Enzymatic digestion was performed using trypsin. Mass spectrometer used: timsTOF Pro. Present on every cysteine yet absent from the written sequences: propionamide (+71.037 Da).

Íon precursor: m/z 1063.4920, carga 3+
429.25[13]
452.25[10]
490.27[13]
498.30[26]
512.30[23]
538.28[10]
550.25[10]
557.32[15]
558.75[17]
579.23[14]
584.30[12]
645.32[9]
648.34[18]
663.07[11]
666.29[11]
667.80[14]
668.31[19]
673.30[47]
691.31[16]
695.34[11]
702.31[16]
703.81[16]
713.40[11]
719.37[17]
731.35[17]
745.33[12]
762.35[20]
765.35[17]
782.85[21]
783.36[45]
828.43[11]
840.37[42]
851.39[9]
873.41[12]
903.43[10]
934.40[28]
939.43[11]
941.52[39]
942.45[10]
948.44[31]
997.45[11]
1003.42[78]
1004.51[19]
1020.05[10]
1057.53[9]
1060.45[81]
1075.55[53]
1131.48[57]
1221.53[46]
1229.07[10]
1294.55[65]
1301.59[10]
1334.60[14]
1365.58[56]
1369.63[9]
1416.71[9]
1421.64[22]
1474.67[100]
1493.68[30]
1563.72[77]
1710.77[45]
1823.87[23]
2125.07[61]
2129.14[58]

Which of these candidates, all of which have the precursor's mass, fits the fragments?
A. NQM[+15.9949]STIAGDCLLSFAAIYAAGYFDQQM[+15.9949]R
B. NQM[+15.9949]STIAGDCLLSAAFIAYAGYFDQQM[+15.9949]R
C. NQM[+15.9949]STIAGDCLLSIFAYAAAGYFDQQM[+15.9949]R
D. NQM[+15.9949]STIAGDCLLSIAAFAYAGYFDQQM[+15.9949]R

Chosen: B (NQM[+15.9949]STIAGDCLLSAAFIAYAGYFDQQM[+15.9949]R). b and y ion matches: 13 for A, 15 for B, 10 for C and 13 for D.

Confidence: near certain
Annotation:
b6-H2O+ 673.30
b6+ 691.31
b7+ 762.35
y6+ 840.37
b9+ 934.40
y7-CH4SO+ 939.43
y7+ 1003.42
y8+ 1060.45
y9+ 1131.48
b11+ 1221.53
y10+ 1294.55
y11-CH4SO+ 1301.59
b12+ 1334.60
y11+ 1365.58
b13+ 1421.64
b14-H2O+ 1474.67
b15+ 1563.72
b16+ 1710.77
b17+ 1823.87